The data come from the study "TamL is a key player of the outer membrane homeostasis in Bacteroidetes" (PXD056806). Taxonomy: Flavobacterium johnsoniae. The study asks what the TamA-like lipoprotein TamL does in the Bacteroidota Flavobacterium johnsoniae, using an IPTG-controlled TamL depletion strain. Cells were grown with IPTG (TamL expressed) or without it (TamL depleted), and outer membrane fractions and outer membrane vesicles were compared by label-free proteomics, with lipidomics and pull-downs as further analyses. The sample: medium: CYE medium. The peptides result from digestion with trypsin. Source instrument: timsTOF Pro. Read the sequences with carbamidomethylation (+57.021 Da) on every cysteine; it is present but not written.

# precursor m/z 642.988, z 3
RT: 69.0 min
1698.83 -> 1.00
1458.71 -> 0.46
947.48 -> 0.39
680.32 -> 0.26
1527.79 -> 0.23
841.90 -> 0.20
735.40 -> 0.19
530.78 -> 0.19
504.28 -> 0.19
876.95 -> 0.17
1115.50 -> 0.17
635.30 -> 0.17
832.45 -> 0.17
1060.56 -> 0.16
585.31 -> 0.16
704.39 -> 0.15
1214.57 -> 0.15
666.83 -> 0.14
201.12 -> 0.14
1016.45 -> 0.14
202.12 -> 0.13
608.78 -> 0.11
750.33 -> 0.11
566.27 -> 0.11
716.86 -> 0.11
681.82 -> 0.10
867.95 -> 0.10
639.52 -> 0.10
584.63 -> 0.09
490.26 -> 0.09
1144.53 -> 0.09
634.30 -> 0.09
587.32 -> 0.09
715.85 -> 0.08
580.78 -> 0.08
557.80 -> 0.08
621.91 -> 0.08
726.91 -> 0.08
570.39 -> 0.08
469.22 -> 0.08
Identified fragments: a2 (201.12); y5 (635.30); y6 (750.33); y9 (1115.50); y10 (1214.57); y13 (1527.79); y15 (1698.83)
Interpretation: DLGNTVIVVEHDEDIMK - probable
Mods: none | Calculated mass: 1925.9404 Da | Bond coverage: 6 of 16 | Observed mass: 1925.942 Da | Order taken from the database: D1-L2, G3-N4, T5-I7, V9-H11, E13-K17
Probably co-isolated: LLIDQSLSEIR (2+, m/z 643.87): y4 (504.28); y6 (704.39); y7 (832.45); y8 (947.48); y9 (1060.56)